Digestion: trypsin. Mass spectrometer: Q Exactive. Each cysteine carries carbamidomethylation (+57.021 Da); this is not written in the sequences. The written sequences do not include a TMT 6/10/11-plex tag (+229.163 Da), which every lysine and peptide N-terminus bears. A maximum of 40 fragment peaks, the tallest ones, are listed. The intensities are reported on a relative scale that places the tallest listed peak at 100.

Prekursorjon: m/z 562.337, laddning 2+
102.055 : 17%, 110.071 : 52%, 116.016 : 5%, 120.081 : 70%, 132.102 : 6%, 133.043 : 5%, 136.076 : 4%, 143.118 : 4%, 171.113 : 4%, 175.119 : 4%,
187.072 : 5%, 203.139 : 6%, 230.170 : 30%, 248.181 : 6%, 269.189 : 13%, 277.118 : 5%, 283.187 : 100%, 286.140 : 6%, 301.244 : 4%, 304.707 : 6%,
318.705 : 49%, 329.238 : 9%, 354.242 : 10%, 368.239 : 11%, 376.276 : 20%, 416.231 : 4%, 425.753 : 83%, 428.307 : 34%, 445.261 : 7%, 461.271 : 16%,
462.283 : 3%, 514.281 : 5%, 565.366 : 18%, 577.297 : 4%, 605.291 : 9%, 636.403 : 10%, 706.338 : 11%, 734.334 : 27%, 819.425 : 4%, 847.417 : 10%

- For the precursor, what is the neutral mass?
  Evaluating 2 × (m/z − 1.00728) gives 1122.659 Da.

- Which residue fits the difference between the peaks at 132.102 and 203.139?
  For a gap of 71.037, the match is alanine (A), with residue mass 71.037.

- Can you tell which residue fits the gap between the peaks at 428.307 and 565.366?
  That is a gap of 137.059, so it matches histidine (H) (residue mass 137.059).

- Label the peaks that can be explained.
  immonium H (110.07) | y(1) (132.10) | internal AV-28 (143.12) | internal AV (171.11) | internal DA (187.07) | y(2) (203.14) | cleaved tag (230.17) | internal AVD (286.14) | a(1) (301.24) | b(4)^2 (318.71) | b(1) (329.24) | b(5)^2 (368.24) | b(6)^2 (425.75) | b(2) (428.31) | b(7)^2 (461.27) | b(3) (565.37) | b(4) (636.40)

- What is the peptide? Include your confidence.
  - VVHAVDAAL - almost certain